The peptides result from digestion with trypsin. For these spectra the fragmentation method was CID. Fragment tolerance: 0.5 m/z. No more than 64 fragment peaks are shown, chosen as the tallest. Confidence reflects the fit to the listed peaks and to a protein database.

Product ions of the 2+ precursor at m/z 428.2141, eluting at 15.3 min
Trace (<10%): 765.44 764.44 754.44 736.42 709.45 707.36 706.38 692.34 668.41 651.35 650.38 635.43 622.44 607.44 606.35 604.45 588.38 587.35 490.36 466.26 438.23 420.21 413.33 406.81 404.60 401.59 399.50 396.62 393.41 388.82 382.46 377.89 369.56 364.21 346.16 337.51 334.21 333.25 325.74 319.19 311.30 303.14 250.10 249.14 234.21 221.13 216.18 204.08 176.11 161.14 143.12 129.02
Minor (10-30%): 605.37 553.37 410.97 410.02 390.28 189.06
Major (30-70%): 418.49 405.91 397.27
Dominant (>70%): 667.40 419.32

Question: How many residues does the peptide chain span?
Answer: 8 amino acid residues.

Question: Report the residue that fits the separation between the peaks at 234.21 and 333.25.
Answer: Between the peaks lies a gap of 99.04, matching valine (V), for which the residue mass is 99.07.

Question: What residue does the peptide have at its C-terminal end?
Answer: Residue: lysine (K).

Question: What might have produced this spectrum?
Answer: TSNYGVSK (secure, 99%)

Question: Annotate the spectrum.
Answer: 161.14 -> a2; 189.06 -> b2; 234.21 -> y2; 333.25 -> y3; 334.21 -> y6^2; 377.89 -> y7^2; 390.28 -> y4; 419.32 -> p-H2O^2; 466.26 -> b4; 553.37 -> y5; 604.45 -> b6-H2O; 605.37 -> b6-NH3; 606.35 -> b6-NH3 M+1; 622.44 -> b6; 650.38 -> y6-NH3; 651.35 -> y6-NH3 M+1; 667.40 -> y6; 668.41 -> y6 M+1; 692.34 -> b7-NH3; 736.42 -> y7-H2O; 754.44 -> y7

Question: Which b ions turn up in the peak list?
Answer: b2, b4 and b6.

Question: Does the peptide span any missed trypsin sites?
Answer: The peptide contains none.

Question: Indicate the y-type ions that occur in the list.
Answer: y2, y3, y4, y5, y6 and y7.